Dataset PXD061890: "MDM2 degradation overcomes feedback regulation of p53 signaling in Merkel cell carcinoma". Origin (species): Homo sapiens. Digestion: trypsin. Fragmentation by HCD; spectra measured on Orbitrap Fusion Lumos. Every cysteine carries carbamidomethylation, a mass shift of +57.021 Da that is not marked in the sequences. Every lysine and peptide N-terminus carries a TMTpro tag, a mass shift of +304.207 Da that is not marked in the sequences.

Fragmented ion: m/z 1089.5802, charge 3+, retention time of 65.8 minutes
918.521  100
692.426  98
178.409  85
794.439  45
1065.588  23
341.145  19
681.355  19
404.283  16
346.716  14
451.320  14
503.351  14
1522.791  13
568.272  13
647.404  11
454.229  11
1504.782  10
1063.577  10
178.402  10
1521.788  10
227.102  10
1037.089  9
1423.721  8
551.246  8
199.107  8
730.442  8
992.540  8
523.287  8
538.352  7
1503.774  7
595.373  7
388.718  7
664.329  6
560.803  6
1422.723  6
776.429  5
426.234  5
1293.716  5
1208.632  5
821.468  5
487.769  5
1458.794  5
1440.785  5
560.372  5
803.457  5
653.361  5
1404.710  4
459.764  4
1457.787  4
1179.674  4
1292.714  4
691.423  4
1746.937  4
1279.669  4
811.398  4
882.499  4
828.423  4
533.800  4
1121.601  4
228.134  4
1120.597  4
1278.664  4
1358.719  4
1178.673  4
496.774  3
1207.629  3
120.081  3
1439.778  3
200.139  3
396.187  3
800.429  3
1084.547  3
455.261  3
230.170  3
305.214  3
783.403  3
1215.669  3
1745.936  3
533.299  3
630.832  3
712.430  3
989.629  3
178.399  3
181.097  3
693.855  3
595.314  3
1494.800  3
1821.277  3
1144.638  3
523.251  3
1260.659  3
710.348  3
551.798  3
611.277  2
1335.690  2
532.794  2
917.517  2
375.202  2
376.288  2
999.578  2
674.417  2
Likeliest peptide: VVGSM(+15.99)PTAGSAGSVPENLNLFPEPGSK
Estimated confidence: confident
Other candidates: nothing close
Elemental formula: C131[13C]14H234N32[15N]4O46S
Calculated monoisotopic mass: 3265.7150 Da
Bonds covered: 22 of 26
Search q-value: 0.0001
Organism: Homo sapiens
Neutral mass: 3265.719 Da
Ions assigned: 120.081 is imm(F), 181.097 is int PT-H2O, 199.107 is int PT, 200.139 is int NL-CO, 227.102 is int PE, 228.134 is int NL, 305.214 is whole tag, 341.145 is int PEN, 346.716 is y4++, 375.202 is int NLF, 376.288 is a1, 404.283 is b1, 451.320 is y1, 454.229 is int PENL, 455.261 is int NLNL, 459.764 is y6++, 503.351 is b2, 533.299 is y7++, 533.800 is y7++ 13C, 538.352 is y2, 560.372 is b3, 568.272 is int PENLN, 595.373 is y3, 647.404 is b4, 674.417 is y4-H2O, 681.355 is int PENLNL, 692.426 is y4, 730.442 is b5-CH4SO, 776.429 is b5-H2O, 794.439 is b5, 803.457 is y5-H2O, 821.468 is y5, 918.521 is y6, 992.540 is b7, 999.578 is b8-CH4SO, 1063.577 is b8, 1065.588 is y7, 1120.597 is b9, 1121.601 is b9 13C, 1178.673 is y8, 1179.674 is y8 13C, 1207.629 is b10, 1208.632 is b10 13C, 1260.659 is b11-H2O, 1278.664 is b11, 1279.669 is b11 13C, 1292.714 is y9, 1293.716 is y9 13C, 1335.690 is b12, 1358.719 is b13-CH4SO, 1404.710 is b13-H2O, 1422.723 is b13, 1423.721 is y26-NH3++, 1457.787 is b14-CH4SO, 1458.794 is b14-CH4SO 13C, 1503.774 is b14-H2O, 1504.782 is b14-H2O 13C, 1521.788 is b14, 1522.791 is b14 13C, 1745.936 is y13, 1746.937 is y13 13C